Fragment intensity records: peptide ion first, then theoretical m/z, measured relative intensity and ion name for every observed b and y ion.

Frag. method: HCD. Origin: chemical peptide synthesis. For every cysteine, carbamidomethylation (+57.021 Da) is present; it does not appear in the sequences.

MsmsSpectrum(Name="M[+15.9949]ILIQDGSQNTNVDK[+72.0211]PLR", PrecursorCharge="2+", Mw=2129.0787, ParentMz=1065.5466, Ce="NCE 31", data=[(1756.882, 11, "y15"), (1643.798, 13, "y14"), (1545.721, 5, "b14"), (1515.740, 18, "y13"), (1430.694, 1, "b13"), (1400.713, 25, "y12"), (1331.626, 5, "b12"), (1256.659, 7, "y10"), (1128.601, 16, "y9"), (1014.558, 2, "y8"), (1002.492, 7, "b9"), (978.491, 2, "b17(2+)"), (935.487, 2, "y16(2+)"), (913.510, 8, "y7"), (822.403, 4, "y14(2+)"), (799.467, 3, "y6"), (758.374, 9, "y13(2+)"), (730.380, 9, "b6"), (700.860, 1, "y12(2+)"), (700.399, 39, "y5"), (672.349, 20, "y11(2+)"), (615.353, 2, "b5"), (585.372, 35, "y4"), (487.295, 10, "b4"), (385.256, 47, "y3"), (374.211, 100, "b3"), (288.203, 7, "y2"), (261.127, 45, "b2"), (175.119, 46, "y1")])

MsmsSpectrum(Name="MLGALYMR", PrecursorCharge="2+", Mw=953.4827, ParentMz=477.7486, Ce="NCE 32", data=[(823.449, 22, "y7"), (710.365, 100, "y6"), (653.344, 9, "y5"), (649.338, 1, "b6"), (582.307, 12, "y4"), (486.274, 1, "b5"), (469.223, 11, "y3"), (412.228, 1, "y7(2+)"), (373.190, 2, "b4"), (327.176, 1, "y5(2+)"), (306.159, 3, "y2"), (302.153, 9, "b3"), (291.657, 1, "y4(2+)"), (245.132, 15, "b2"), (175.119, 11, "y1")])

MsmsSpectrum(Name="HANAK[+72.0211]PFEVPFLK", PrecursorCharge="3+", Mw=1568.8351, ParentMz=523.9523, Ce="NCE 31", data=[(1066.532, 1, "b9"), (976.550, 49, "y8"), (967.463, 2, "b8"), (879.497, 21, "y7"), (838.421, 3, "b7"), (732.429, 20, "y6"), (603.386, 24, "y5"), (594.299, 57, "b5"), (504.318, 100, "y4"), (488.779, 17, "y8(2+)"), (419.714, 5, "b7(2+)"), (407.265, 5, "y3"), (394.183, 41, "b4"), (346.180, 13, "b6(2+)"), (323.146, 19, "b3"), (297.653, 14, "b5(2+)"), (260.197, 18, "y2"), (252.663, 1, "y4(2+)"), (209.103, 45, "b2"), (204.136, 3, "y3(2+)"), (147.113, 25, "y1")])

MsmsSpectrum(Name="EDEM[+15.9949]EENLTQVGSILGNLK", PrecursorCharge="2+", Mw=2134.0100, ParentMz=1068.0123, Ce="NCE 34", data=[(1356.785, 12, "y13"), (1242.742, 19, "y12"), (1129.658, 65, "y11"), (1028.610, 19, "y10"), (900.551, 58, "y9"), (801.483, 100, "y8"), (744.461, 17, "y7"), (657.429, 15, "y6"), (544.345, 65, "y5"), (521.155, 20, "b4"), (431.261, 87, "y4"), (374.240, 25, "y3"), (374.119, 22, "b3"), (260.197, 19, "y2"), (245.077, 22, "b2"), (147.113, 26, "y1")])

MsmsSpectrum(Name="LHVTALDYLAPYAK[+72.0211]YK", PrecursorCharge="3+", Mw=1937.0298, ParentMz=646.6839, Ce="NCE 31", data=[(1097.599, 3, "b10"), (1026.562, 13, "b9"), (1025.567, 2, "y8"), (913.478, 70, "b8"), (912.483, 28, "y7"), (896.469, 2, "b15(2+)"), (841.445, 88, "y6"), (750.414, 100, "b7"), (744.393, 16, "y5"), (679.361, 2, "b12(2+)"), (652.332, 1, "y10(2+)"), (635.388, 5, "b6"), (597.830, 1, "b11(2+)"), (581.329, 15, "y4"), (522.303, 9, "b5"), (513.785, 1, "b9(2+)"), (510.292, 12, "y3"), (457.243, 12, "b8(2+)"), (456.745, 8, "y7(2+)"), (421.226, 88, "y6(2+)"), (350.219, 11, "b3"), (310.176, 8, "y2"), (251.150, 8, "b2"), (147.113, 18, "y1")])

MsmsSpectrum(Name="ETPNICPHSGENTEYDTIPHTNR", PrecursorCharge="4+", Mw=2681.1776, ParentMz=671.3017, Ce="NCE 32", data=[(1646.740, 1, "y14"), (1460.676, 1, "y12"), (1346.634, 1, "y11"), (1336.559, 1, "b12"), (1245.586, 1, "y10"), (1222.516, 1, "b11"), (1178.025, 1, "y20(2+)"), (1121.003, 1, "y19(2+)"), (1116.543, 7, "y9"), (1078.465, 1, "b19(2+)"), (1064.461, 5, "y18(2+)"), (984.446, 4, "y17(2+)"), (953.480, 11, "y8"), (935.919, 1, "y16(2+)"), (867.390, 3, "y15(2+)"), (838.453, 6, "y7"), (823.874, 1, "y14(2+)"), (818.036, 4, "y21(3+)"), (785.685, 1, "y20(3+)"), (737.405, 4, "y6"), (719.307, 1, "b13(2+)"), (709.976, 3, "y18(3+)"), (668.783, 11, "b12(2+)"), (656.633, 2, "y17(3+)"), (624.321, 100, "y5"), (624.282, 1, "y16(3+)"), (623.297, 2, "y10(2+)"), (555.277, 1, "b5"), (527.268, 10, "y4"), (477.244, 1, "y8(2+)"), (475.213, 1, "b8(2+)"), (442.193, 3, "b4"), (419.730, 1, "y7(2+)"), (390.210, 7, "y3"), (369.206, 4, "y6(2+)"), (312.664, 57, "y5(2+)"), (289.162, 1, "y2"), (264.138, 7, "y4(2+)"), (231.098, 13, "b2"), (175.119, 8, "y1")])

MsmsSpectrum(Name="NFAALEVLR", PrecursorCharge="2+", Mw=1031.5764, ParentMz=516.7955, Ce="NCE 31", data=[(918.541, 1, "y8"), (771.472, 32, "y7"), (700.435, 21, "y6"), (646.320, 1, "b6"), (629.398, 7, "y5"), (516.314, 100, "y4"), (387.271, 3, "y3"), (386.240, 1, "y7(2+)"), (333.156, 11, "b3"), (288.203, 3, "y2"), (262.119, 13, "b2"), (175.119, 16, "y1")])

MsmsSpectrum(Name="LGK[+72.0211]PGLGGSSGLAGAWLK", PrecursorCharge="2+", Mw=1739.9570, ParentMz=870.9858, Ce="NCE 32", data=[(1570.859, 1, "y16"), (1481.775, 1, "b16"), (1370.743, 62, "y15"), (1295.695, 1, "b15"), (1273.690, 10, "y14"), (1224.658, 5, "b14"), (1216.668, 6, "y13"), (1167.637, 1, "b13"), (1103.584, 36, "y12"), (1096.600, 1, "b12"), (1046.563, 11, "y11"), (989.541, 5, "y10"), (983.516, 1, "b11"), (926.494, 4, "b10"), (902.509, 9, "y9"), (815.477, 13, "y8"), (814.444, 1, "y17(2+)"), (785.933, 5, "y16(2+)"), (758.456, 3, "y7"), (752.430, 1, "b8"), (695.409, 3, "b7"), (685.875, 75, "y15(2+)"), (645.372, 11, "y6"), (638.387, 8, "b6"), (637.349, 2, "y14(2+)"), (612.833, 1, "b14(2+)"), (608.838, 1, "y13(2+)"), (574.335, 12, "y5"), (552.296, 3, "y12(2+)"), (548.803, 1, "b12(2+)"), (525.303, 5, "b5"), (523.785, 1, "y11(2+)"), (517.313, 2, "y4"), (495.274, 1, "y10(2+)"), (468.282, 5, "b4"), (446.276, 10, "y3"), (420.235, 1, "b9(2+)"), (371.229, 100, "b3"), (260.197, 9, "y2"), (171.113, 6, "b2"), (147.113, 12, "y1")])

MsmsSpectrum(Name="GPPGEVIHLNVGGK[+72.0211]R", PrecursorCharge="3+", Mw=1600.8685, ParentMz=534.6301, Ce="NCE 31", data=[(1350.749, 1, "y12"), (1164.685, 3, "y10"), (1065.616, 11, "y9"), (952.532, 23, "y8"), (815.473, 18, "y7"), (787.410, 1, "b8"), (724.404, 100, "y13(2+)"), (702.389, 20, "y6"), (675.878, 21, "y12(2+)"), (647.367, 5, "y11(2+)"), (588.346, 5, "y5"), (582.846, 6, "y10(2+)"), (537.267, 1, "b6"), (533.312, 6, "y9(2+)"), (489.278, 26, "y4"), (476.770, 11, "y8(2+)"), (438.198, 2, "b5"), (432.257, 1, "y3"), (351.698, 1, "y6(2+)"), (309.156, 3, "b4"), (252.134, 2, "b3"), (175.119, 51, "y1"), (155.081, 63, "b2")])

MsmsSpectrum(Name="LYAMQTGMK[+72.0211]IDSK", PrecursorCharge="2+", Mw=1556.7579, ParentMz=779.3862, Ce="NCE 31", data=[(1444.681, 8, "y12"), (1281.618, 20, "y11"), (1210.581, 14, "y10"), (1079.540, 12, "y9"), (951.482, 71, "y8"), (896.400, 3, "b8"), (850.434, 41, "y7"), (793.412, 9, "y6"), (722.844, 1, "y12(2+)"), (708.339, 1, "b6"), (662.372, 3, "y5"), (605.304, 2, "b10(2+)"), (540.274, 9, "y9(2+)"), (462.256, 19, "y4"), (349.172, 37, "y3"), (348.192, 74, "b3"), (277.155, 100, "b2"), (234.145, 29, "y2"), (147.113, 36, "y1")])